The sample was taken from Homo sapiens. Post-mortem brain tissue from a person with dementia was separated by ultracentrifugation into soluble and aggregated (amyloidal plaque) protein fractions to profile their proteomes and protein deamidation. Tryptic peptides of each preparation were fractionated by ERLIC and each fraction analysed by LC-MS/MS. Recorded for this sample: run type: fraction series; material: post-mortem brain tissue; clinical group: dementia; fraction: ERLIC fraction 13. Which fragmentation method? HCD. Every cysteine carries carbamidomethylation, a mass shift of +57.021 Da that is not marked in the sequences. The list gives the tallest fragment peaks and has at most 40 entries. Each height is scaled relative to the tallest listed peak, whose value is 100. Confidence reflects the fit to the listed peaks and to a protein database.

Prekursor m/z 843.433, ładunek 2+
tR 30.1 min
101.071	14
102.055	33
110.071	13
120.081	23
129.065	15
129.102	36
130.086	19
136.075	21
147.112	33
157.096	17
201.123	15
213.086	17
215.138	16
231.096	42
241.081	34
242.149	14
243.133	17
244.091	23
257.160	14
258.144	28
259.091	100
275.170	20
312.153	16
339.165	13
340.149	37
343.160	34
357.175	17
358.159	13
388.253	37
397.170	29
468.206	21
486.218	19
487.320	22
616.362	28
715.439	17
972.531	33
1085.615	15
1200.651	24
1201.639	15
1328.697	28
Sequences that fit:
  EEVGADLEQVEVLQK (almost certain, 99%)
Modifications: none
Calculated mass: 1684.8519 Da
From protein: Spectrin alpha chain, non-erythrocytic 1 (SPTAN1, Q13813)
Location: 1117-1131
Species: Homo sapiens
Explained peaks: 259.09 (b2+) | 231.10 (a2+) | 340.15 (b3-H2O+) | 388.25 (y3+) | 129.10 (y1-H2O+) | 241.08 (b2-H2O+) | 343.16 (VGAD internal) | 972.53 (y8+) | 147.11 (y1+) | 102.06 (a1+) | 397.17 (b4-H2O+) | 1328.70 (y12+) | 258.14 (y2-NH3+) | 616.36 (y5+) | 1200.65 (y10+) | 244.09 (GAD internal) | 487.32 (y4+) | 468.21 (b5-H2O+) | 275.17 (y2+) | 130.09 (y1-NH3+) | 486.22 (b5+) | 157.10 (VG internal) | 243.13 (LE internal) | 357.18 (EQV internal) | 215.14 (LE-CO internal) | 1085.62 (y9+) | 129.07 (GA internal) | 101.07 (imm(Q)) | 257.16 (y2-H2O+) | 242.15 (LQ internal) | 358.16 (b3+) | 339.17 (EQV-H2O internal)